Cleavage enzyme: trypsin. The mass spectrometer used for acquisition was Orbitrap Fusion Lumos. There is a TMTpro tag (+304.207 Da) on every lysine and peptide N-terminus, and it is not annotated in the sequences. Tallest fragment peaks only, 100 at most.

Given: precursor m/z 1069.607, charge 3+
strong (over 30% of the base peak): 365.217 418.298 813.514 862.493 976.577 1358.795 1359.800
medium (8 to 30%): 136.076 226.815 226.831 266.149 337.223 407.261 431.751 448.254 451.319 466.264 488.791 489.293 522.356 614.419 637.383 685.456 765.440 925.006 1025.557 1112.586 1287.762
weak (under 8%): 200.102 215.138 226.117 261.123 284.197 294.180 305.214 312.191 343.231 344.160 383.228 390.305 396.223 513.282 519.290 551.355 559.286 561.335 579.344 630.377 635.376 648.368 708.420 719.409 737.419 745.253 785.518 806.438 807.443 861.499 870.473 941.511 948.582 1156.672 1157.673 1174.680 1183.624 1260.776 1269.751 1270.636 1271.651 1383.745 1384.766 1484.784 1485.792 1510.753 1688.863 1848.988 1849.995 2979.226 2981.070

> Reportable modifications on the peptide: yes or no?
No reportable modification.

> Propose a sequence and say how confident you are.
{"LPVAQYPTIAPPAVTISASYPGADAK": "99%"}

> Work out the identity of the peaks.
  136.076 immonium Y
  200.102 int. AQ
  215.138 int. TI
  226.117 int. PGA
  261.123 int. YP
  266.149 int. APP
  294.180 int. PTI-H2O
  305.214 whole tag
  312.191 int. PTI
  365.217 int. PPAV
  383.228 y5 2+
  390.305 a1
  396.223 int. PVAQ
  418.298 b1
  431.751 y6 2+
  451.319 y1
  466.264 int. PPAVT
  513.282 y7 2+
  522.356 y2
  559.286 int. PVAQY
  614.419 b3
  637.383 y3
  685.456 b4
  708.420 y4
  765.440 y5
  785.518 a5
  813.514 b5
  862.493 y6
  925.006 y16 2+
  948.582 a6
  976.577 b6
  1025.557 y7
  1112.586 y8
  1156.672 b8-H2O
  1157.673 b8-H2O iso1
  1174.680 b8
  1183.624 y9
  1269.751 b9-H2O
  1287.762 b9
  1358.795 b10
  1359.800 b10 iso1
  1383.745 y11
  1484.784 y12
  1485.792 y12 iso1
  1848.988 y16